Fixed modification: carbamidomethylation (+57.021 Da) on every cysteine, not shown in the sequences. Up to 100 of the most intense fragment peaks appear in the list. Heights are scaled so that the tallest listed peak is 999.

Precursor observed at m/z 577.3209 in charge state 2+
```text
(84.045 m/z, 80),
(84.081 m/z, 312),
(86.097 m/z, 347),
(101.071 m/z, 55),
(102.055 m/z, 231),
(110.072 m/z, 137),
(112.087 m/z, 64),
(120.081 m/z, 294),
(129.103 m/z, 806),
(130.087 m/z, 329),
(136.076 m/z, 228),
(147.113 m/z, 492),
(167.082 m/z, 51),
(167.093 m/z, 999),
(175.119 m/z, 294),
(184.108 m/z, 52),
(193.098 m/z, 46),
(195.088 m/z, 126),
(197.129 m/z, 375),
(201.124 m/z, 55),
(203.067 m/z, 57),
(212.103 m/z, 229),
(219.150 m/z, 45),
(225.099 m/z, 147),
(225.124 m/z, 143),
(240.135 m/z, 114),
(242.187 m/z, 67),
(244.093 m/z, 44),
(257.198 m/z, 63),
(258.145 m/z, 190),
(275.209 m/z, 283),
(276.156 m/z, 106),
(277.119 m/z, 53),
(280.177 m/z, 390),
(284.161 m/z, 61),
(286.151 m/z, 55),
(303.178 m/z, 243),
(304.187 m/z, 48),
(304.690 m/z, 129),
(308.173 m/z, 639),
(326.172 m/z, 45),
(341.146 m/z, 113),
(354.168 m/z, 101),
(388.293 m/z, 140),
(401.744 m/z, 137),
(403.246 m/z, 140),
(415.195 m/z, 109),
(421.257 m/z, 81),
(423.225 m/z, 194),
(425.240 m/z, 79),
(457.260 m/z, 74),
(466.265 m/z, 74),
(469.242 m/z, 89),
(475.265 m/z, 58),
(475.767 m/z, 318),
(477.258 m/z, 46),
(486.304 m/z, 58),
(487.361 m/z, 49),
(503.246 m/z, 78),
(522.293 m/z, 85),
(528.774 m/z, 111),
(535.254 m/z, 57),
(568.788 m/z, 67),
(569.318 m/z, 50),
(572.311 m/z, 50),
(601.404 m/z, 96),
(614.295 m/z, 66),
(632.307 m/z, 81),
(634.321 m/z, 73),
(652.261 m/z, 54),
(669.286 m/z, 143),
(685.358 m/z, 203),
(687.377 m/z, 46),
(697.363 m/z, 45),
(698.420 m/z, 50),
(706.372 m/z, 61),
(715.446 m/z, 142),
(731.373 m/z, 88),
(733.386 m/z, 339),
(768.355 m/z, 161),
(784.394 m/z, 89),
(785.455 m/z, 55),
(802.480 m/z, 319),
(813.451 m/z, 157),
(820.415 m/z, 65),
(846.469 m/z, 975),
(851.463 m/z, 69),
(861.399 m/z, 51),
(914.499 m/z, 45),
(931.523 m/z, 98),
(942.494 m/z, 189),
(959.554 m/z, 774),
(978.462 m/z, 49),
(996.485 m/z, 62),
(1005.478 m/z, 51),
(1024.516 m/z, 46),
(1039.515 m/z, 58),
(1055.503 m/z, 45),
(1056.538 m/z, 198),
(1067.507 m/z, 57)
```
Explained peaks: no assignments
Proposed sequence: none found

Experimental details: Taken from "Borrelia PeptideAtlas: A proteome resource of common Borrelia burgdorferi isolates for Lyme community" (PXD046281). Source organism: Borreliella burgdorferi. The sample: run type: fraction series; strain: B31-5A4; extract: total proteome, high pH reversed-phase fractionation; fraction: fraction 14.